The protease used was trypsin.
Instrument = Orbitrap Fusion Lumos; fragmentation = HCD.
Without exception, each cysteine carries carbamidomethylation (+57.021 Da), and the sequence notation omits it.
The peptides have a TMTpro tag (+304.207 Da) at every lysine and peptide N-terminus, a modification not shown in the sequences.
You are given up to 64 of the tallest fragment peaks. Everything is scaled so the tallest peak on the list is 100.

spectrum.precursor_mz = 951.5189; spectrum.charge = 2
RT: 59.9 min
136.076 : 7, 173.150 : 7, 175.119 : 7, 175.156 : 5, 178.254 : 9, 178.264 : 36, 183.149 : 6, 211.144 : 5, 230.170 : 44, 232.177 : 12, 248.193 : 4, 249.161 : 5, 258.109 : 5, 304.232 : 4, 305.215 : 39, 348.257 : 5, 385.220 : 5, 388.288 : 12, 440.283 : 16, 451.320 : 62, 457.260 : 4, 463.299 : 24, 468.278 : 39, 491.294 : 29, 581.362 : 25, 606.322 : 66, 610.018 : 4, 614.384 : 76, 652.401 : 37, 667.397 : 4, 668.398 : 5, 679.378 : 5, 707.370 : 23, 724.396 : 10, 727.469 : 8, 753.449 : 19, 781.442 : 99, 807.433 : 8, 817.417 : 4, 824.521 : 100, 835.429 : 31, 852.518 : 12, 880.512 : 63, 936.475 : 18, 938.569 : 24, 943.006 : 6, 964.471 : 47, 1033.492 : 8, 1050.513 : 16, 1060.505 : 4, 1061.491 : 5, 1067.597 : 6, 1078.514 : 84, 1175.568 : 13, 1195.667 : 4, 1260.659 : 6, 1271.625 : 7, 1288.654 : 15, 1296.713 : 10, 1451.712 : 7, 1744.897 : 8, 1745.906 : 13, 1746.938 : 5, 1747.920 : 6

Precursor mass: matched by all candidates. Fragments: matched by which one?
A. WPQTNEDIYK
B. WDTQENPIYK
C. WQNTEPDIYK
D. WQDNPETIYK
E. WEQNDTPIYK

Chosen: B (WDTQENPIYK). Matched b and y ion counts: 7 for A, 16 for B, 7 for C, 7 for D and 9 for E.

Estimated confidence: 0.99
Explained peaks: {"136.076": "immonium Y", "183.149": "int(PI-CO)", "211.144": "int(PI)", "258.109": "int(QE)", "305.215": "whole tag", "451.320": "y1", "463.299": "a1", "491.294": "b1", "606.322": "b2", "614.384": "y2", "679.378": "a3", "707.370": "b3", "727.469": "y3", "807.433": "a4", "817.417": "b4-H2O", "824.521": "y4", "835.429": "b4", "936.475": "a5", "938.569": "y5", "943.006": "prec-NH3++", "964.471": "b5", "1050.513": "a6", "1060.505": "b6-H2O", "1061.491": "b6-NH3", "1078.514": "b6", "1175.568": "b7", "1195.667": "y7", "1260.659": "a8", "1271.625": "b8-NH3", "1288.654": "b8", "1296.713": "y8", "1451.712": "b9"}